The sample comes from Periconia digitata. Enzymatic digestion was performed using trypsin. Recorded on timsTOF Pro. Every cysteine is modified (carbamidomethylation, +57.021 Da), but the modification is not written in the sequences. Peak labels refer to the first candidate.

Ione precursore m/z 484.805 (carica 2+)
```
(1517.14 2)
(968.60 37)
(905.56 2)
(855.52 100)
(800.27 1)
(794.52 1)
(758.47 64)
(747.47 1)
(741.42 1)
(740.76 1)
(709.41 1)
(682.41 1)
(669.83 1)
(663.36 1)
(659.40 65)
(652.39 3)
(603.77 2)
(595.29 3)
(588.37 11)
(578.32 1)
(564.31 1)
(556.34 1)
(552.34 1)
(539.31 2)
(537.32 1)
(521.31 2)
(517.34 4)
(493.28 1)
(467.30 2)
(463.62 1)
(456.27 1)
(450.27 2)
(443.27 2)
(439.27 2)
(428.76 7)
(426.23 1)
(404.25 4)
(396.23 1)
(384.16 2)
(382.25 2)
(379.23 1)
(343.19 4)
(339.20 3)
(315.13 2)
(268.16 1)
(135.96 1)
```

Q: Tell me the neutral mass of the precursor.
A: 967.595 Da, i.e. (m/z − 1.00728) × 2.

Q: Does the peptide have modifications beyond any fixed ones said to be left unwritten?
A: No modification to report.

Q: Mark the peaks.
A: 855.52 y9 | 659.40 y7 | 758.47 y8 | 968.60 prec | 588.37 y6 | 404.25 y4 | 652.39 b7 | 339.20 internal PVAA | 539.31 internal PVAAIS | 747.47 b8-H2O

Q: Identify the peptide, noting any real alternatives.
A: IPVAAISLGK (99%)

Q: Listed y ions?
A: y4, y6, y7, y8 and y9.

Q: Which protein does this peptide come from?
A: Uncharacterized protein (PDIGIT_LOCUS9325, A0A9W4UGT2), residues 343 to 352.